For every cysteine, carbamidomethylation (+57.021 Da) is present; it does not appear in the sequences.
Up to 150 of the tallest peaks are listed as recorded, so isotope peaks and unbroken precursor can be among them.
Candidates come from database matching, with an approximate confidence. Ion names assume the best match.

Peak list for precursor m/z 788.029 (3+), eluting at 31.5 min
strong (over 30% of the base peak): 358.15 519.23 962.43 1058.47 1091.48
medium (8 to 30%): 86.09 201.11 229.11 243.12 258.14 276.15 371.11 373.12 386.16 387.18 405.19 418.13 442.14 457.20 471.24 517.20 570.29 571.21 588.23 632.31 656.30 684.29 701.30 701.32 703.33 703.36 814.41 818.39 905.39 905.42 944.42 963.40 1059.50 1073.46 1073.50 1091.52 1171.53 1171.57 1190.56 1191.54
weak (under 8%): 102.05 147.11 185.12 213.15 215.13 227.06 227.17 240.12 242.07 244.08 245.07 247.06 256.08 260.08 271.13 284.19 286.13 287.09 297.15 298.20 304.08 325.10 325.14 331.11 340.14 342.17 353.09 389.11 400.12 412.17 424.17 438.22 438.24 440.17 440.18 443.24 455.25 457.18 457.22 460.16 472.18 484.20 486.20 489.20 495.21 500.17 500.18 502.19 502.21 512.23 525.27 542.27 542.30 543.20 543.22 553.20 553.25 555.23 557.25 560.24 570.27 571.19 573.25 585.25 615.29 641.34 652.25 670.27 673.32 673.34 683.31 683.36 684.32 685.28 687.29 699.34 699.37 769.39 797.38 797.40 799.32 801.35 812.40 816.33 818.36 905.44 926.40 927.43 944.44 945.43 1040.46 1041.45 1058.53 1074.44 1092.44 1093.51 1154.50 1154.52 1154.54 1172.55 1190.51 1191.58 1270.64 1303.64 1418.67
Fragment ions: immonium L/I = 86.09 | b4-H2O = 400.12 | b4 = 418.13 | b5-NH3 = 500.18 | b5 = 517.20 | b6-NH3 = 571.21 | b6 = 588.23 | b7-H2O = 683.31 | b7-NH3 = 684.29 | b7 = 701.32 | b8-NH3 = 797.40 | b8 = 814.41 | y9-H2O = 945.43 | b10-H2O = 1040.46 | b10-NH3 = 1041.45 | b10 = 1058.47 | y20++ = 1058.53 | y10-H2O = 1074.44 | b11-NH3 = 1154.54 | b11 = 1171.57 | y11 = 1191.54 | b12 = 1270.64
Peptide: MDGNVAILEDIVEGSDALSEER
Estimated confidence: uncertain
Precursor neutral mass: 2361.065 Da

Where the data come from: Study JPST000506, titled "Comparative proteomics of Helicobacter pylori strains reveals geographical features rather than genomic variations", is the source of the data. The digestion used trypsin.